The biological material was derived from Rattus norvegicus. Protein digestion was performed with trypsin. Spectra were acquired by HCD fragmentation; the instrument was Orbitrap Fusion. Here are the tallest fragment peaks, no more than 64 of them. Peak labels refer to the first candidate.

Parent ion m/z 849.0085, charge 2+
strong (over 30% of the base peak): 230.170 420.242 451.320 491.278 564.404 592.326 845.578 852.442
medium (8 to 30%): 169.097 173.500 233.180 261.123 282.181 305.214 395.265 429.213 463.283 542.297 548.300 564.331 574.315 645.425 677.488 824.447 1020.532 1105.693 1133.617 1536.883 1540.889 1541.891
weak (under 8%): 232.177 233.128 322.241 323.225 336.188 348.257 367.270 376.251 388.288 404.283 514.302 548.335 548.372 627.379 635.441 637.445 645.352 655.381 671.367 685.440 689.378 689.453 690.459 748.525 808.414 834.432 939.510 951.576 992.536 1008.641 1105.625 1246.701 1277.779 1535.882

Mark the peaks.
451.32: y(1) +K[TMTpro] | 564.40: y(2) +I | 677.49: y(3) +L | 748.53: y(4) +A | 845.58: y(5) +P | 1008.64: y(6) +Y | 1105.69: y(7) +P | 1277.78: y(9) +AT | 420.24: b(1) +[TMTpro]-D | 491.28: b(2) +A | 592.33: b(3) +T | 689.38: b(4) +P | 852.44: b(5) +Y | 1020.53: b(7) +PA | 1133.62: b(8) +L | 1246.70: b(9) +I | 574.32: b(3)-18 | 671.37: b(4)-18 | 834.43: b(5)-18 | 463.28: a(2) | 564.33: a(3) | 824.45: a(5) | 992.54: a(7) | 1105.63: a(8) | 169.10: internal-PA | 233.13: internal-PY-28 | 261.12: internal-PY | 282.18: internal-PAL | 395.27: internal-PALI | 429.21: internal-PYPA | 542.30: internal-PYPAL | 655.38: internal-PYPALI | 305.21: cleaved tag

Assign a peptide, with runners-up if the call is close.
#1 [TMTpro]-DATPYPALIK[TMTpro], probability 0.99

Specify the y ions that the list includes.
y1, y2, y3, y4, y5, y6, y7 and y9.

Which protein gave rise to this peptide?
Insulin-degrading enzyme (Ide, P35559), residues 543 to 552.

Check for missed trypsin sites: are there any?
No site was missed.

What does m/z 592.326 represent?
That peak, m/z 592.326, is b(3): the first 3 residues (DAT), charge 1+.